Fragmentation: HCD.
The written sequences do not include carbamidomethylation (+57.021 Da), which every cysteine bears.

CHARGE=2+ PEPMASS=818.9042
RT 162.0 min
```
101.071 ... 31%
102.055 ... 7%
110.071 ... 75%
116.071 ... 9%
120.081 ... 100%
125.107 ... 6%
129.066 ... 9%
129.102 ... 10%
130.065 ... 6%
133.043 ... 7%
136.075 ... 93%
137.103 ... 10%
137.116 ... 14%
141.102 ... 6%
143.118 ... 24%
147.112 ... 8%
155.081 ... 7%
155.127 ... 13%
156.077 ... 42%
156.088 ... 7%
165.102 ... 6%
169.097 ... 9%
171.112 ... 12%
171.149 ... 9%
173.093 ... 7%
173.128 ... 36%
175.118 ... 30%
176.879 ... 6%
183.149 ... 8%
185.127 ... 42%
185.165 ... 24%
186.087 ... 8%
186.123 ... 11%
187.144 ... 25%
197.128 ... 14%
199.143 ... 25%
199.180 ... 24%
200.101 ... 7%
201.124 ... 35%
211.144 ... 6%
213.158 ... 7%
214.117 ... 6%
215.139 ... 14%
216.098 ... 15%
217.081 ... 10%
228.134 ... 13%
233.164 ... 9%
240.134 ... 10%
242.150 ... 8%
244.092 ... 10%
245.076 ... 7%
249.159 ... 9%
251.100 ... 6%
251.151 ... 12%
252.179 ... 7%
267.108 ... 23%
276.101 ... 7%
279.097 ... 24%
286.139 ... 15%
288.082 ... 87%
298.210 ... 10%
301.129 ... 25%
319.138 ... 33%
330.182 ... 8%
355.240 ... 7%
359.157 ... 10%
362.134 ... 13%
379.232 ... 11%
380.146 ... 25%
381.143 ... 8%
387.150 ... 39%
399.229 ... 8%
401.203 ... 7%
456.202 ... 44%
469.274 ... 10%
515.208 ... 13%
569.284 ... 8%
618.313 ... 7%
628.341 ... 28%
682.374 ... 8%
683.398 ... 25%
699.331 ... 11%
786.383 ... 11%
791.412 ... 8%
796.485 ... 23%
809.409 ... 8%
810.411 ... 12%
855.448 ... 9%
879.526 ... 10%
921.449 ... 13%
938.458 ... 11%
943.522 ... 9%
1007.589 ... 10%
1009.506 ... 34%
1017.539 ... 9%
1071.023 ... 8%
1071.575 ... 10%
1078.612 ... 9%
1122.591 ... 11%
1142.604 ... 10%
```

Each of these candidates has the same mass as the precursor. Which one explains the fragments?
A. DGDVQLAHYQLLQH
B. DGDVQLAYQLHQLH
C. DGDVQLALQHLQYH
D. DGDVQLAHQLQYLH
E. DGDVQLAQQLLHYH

Which one? E, DGDVQLAQQLLHYH. Totals of matched b and y ions: 7 for A, 7 for B, 8 for C, 7 for D and 12 for E.

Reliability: secure
What each peak is: 101.071 imm Q, 110.071 imm H, 136.075 imm Y, 156.077 y1, 288.082 b3, 301.129 y2-H2O, 319.138 y2, 359.157 a4, 387.150 b4, 456.202 y3, 515.208 b5, 569.284 y4, 682.374 y5, 699.331 b7, 810.411 y6, 921.449 y7-NH3, 1009.506 y8, 1122.591 y9